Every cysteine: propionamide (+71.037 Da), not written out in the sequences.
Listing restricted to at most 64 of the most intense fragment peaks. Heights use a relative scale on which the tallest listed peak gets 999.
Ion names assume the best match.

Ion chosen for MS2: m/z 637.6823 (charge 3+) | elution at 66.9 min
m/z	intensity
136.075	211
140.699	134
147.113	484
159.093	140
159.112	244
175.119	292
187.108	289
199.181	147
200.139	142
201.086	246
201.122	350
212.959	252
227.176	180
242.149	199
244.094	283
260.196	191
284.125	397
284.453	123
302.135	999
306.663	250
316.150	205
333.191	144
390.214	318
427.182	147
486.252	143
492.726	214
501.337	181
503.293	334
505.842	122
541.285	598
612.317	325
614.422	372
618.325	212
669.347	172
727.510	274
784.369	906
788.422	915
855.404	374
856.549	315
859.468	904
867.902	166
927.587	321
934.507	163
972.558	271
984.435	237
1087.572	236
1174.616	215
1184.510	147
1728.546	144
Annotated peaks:
m/z 147.113: y(1) +K
m/z 260.196: y(2) +L
m/z 501.337: y(4) +QL
m/z 614.422: y(5) +I
m/z 727.510: y(6) +I
m/z 856.549: y(7) +E
m/z 927.587: y(8) +A
m/z 541.285: b(7)
m/z 612.317: b(8) +A
m/z 306.663: b(8)++
m/z 669.347: b(9) +G
m/z 784.369: b(10) +D
m/z 855.404: b(11) +A
m/z 492.726: b(12)++ +E
m/z 244.094: AGD internal
ID: RGAGGAAAGDAEAEIIQLLK 99%
Chemical formula: C81H139N25O28 | Monoisotopic mass: 1910.0221 Da | Share of listed intensity explained: 36% | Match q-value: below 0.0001 | Protein: Tetratricopeptide repeat domain 19 (TTC19, A0AAA9SNM2) | Position in protein: 82-101 | Organism: Bos taurus | Order taken from the database: R1-A7, Q17-L18
Looks chimeric with: VSDLAGLDIGWK, 2+, precursor 637.34. Ions: b(2) 187.108, b(3) 302.135, y(2) 333.191, y(3) 390.214, b(5) 486.252, y(4) 503.293, y(5) 618.325, y(8) 859.468, y(10) 1087.572

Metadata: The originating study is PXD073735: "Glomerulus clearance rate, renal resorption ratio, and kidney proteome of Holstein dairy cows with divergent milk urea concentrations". The sample was prepared from Bos taurus. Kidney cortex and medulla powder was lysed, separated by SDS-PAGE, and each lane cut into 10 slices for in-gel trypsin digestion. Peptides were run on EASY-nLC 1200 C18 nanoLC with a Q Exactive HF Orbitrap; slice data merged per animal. Sample conditions: strain: German Holstein; material: kidney cortex and medulla; medium: total mixed ration, 15% crude protein. The sample was digested using trypsin. The data come from Q Exactive HF.